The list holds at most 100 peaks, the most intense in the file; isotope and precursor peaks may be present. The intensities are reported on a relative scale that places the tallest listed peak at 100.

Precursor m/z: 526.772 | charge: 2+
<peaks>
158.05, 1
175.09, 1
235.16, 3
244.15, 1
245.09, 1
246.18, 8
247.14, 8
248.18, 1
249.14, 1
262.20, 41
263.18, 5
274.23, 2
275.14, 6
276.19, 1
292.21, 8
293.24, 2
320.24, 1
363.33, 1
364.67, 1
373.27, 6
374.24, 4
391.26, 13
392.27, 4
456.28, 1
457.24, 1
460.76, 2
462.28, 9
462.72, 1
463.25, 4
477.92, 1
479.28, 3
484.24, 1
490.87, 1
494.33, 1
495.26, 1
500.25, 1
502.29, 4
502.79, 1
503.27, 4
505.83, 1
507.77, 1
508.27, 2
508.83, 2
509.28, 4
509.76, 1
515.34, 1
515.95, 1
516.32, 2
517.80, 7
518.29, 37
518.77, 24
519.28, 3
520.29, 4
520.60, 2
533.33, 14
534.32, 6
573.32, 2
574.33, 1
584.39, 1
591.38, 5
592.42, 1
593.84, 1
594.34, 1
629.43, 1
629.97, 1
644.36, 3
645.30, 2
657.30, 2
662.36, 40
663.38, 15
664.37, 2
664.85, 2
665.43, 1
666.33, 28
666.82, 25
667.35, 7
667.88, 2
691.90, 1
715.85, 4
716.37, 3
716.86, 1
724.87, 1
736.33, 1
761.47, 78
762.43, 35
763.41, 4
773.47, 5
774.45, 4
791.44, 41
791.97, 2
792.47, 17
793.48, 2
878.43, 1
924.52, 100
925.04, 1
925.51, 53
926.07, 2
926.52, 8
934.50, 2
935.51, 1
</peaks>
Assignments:
ion	m/z
y2	262.20
y4	462.28
y5	533.33
y6	662.36
y7	761.47
y8	924.52
b2	292.21
b4	520.29
b5	591.38
b7	791.44
b2-NH3	275.14
b4-H2O	502.29
b7-H2O	773.47
y3 or b3	391.26
parent-H2O^2+	517.80
y5 M+1	534.32
b5 M+1	592.42
y6 M+1	663.38
y7 M+1	762.43
Sequence: KYVEAAESR (99%)
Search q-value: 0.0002
Species: Bifidobacterium longum

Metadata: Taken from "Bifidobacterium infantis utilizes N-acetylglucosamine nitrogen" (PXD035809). Species in the dataset: Bifidobacterium longum subsp. infantis and Bifidobacterium longum subsp. infantis ATCC 15697 = JCM 1222 = DSM 20088. Cleavage enzyme: trypsin. Measurements were performed with Orbitrap Fusion as the instrument. Fragment masses are of low resolution, good to about 0.5 m/z.